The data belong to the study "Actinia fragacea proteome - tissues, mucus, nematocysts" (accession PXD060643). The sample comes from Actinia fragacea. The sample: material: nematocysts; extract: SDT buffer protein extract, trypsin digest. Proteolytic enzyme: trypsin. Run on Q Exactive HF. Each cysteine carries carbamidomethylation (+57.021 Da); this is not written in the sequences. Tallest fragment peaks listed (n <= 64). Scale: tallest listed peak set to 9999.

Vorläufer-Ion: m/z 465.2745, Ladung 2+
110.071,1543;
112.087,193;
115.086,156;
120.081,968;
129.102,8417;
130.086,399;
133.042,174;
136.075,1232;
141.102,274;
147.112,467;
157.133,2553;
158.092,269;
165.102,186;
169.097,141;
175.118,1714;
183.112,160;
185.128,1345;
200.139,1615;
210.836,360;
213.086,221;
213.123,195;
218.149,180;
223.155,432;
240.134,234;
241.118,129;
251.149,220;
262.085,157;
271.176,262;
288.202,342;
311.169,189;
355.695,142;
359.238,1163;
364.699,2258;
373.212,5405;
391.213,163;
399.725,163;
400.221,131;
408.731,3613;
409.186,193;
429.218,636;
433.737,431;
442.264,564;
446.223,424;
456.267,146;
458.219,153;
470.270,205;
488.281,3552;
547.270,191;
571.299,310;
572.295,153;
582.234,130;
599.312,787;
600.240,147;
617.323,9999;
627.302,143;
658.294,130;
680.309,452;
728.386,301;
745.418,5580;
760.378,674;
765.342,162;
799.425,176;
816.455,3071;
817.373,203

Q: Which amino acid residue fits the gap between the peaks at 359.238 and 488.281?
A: A gap of 129.043 fits glutamate (E), residue mass 129.043.

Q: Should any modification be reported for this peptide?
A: None.

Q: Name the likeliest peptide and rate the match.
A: LAKEEALR, probability 0.99

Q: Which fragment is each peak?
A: [(112.087, "imm(R-NH3)"), (157.133, "a2"), (158.092, "y1-NH3"), (175.118, "y1"), (185.128, "b2"), (200.139, "int(AK)"), (213.123, "b4-NH3++"), (271.176, "y2-NH3"), (288.202, "y2"), (359.238, "y3"), (364.699, "y6-NH3++"), (373.212, "y6++"), (399.725, "y7-H2O++"), (400.221, "y7-NH3++"), (408.731, "y7++"), (442.264, "b4"), (456.267, "precursor-H2O++"), (458.219, "int(AKEE)"), (470.270, "y4-H2O"), (488.281, "y4"), (599.312, "y5-H2O"), (617.323, "y5"), (728.386, "y6-NH3"), (745.418, "y6"), (799.425, "y7-NH3"), (816.455, "y7")]

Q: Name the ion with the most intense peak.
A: The ion at m/z 617.323 is y5, corresponding to the last 5 residues (EEALR), charge 1+.

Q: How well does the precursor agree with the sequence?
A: The error is +0.3 ppm relative to the theoretical m/z of 465.2744.

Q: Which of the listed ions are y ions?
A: y1, y2, y3, y4, y5, y6 and y7.

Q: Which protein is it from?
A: Myosin heavy chain, striated muscle-like isoform X1 (LOC116299520, A0A6P8IE54, Actinia tenebrosa), residues 853 to 860.